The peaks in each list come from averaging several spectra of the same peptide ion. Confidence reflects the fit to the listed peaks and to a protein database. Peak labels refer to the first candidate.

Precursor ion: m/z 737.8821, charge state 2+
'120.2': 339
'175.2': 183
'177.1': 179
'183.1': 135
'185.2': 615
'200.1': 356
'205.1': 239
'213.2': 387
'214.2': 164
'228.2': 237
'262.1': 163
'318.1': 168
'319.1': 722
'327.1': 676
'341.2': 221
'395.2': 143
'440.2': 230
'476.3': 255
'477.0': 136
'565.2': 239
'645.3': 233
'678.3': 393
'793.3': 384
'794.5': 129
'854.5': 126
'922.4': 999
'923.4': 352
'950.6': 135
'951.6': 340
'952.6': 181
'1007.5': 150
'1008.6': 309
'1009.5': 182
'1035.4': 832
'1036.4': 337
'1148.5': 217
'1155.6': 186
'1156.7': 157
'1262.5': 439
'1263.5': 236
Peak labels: 175.2: y_1 | 185.2: a_2 | 213.2: b_2 | 262.1: y_2 | 319.1: y_3 | 327.1: b_3 | 440.2: b_4 | 565.2: y_5 | 678.3: y_6 | 793.3: y_7 | 794.5: y_7 iso1 | 922.4: y_8 | 923.4: y_8 iso1 | 1035.4: y_9 | 1036.4: y_9 iso1 | 1148.5: y_10 | 1262.5: y_11 | 1263.5: y_11 iso1
First choice: LVNLLEDIMDGSR (near certain)
Formula: C62H107N17O22S | Order taken from the database: L1-V2, M9-D10

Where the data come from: In terms of species, the sample is from Zea mays. How were the ions fragmented? By HCD. MS2 resolution: low (0.5 m/z tolerance).